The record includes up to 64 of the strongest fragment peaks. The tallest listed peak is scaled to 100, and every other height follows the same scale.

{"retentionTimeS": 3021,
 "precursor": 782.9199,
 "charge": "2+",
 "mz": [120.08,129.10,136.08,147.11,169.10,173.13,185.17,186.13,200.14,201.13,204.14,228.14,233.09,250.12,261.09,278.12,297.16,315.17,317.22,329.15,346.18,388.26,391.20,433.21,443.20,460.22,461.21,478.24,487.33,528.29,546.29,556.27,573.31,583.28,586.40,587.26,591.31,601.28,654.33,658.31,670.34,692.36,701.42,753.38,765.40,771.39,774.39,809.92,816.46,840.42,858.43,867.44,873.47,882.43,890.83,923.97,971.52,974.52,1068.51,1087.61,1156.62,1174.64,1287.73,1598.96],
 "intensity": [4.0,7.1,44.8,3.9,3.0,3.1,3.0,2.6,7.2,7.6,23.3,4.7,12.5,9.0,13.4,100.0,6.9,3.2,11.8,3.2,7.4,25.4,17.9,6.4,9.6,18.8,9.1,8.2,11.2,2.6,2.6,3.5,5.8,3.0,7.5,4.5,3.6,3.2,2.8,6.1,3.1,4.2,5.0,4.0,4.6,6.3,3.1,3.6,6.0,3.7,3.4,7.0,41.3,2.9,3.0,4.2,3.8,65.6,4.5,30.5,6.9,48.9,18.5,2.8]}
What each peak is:
mz,ion
129.10,y1-H2O
136.08,immonium Y
147.11,y1
173.13,internal LS-CO
186.13,y2-H2O
200.14,internal NL-CO
201.13,internal LS
204.14,y2
228.14,internal NL
250.12,a2
261.09,b2-NH3
278.12,b2
297.16,internal NLS-H2O
315.17,internal NLS
317.22,y3
388.26,y4
391.20,b3
460.22,b4-H2O
461.21,b4-NH3
478.24,b4
487.33,y5
573.31,b5-H2O
586.40,y6
591.31,b5
692.36,b6
701.42,y7
816.46,y8
873.47,y9
974.52,y10
1087.61,y11
1156.62,y12-H2O
1174.64,y12
1287.73,y13
Proposed sequence: YNLSLTGDDVVALGK
Est. probability: 99%
PTMs: none | Mass error: +6.9 ppm | Bonds covered: 13 of 14 | Source protein: Aldehyde ferredoxin oxidoreductase (C3Y92_00790, A0A4V0YQC8) | Protein positions: 511-525 | Observed mass: 1563.825 Da | Stretches of unproven order: Y1-N2

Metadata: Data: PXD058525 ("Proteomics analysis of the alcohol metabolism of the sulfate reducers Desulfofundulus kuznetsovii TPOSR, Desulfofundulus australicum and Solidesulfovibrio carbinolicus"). Sample conditions: material: cells; genotype: wild type; treatment: electron donor: methanol; dose: 20 mM; medium: sulfate basal medium with cobalt and vitamin B12; time: mid-exponential phase. The protein sample was treated with trypsin for digestion. These are HCD spectra acquired on Orbitrap Exploris 480.